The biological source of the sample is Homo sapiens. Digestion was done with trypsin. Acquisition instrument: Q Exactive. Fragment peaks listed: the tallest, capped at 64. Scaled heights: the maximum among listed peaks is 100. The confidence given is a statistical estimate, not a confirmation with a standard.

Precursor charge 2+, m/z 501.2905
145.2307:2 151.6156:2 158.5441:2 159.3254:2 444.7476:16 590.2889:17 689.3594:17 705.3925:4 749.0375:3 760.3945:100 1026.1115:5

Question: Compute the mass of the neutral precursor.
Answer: Evaluating 2 × (m/z − 1.00728) gives 1000.566 Da.

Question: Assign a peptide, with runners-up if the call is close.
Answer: IKAVEGQTR [0.99]

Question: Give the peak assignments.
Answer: {"y7": 760.39, "y5": 590.29, "y6": 689.36, "y8^2": 444.75}

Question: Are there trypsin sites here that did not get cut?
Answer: No cut occurred after K2, so the count is 1.

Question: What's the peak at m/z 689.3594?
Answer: m/z 689.3594 is due to y6, that is, the last 6 residues (VEGQTR), charge 1+.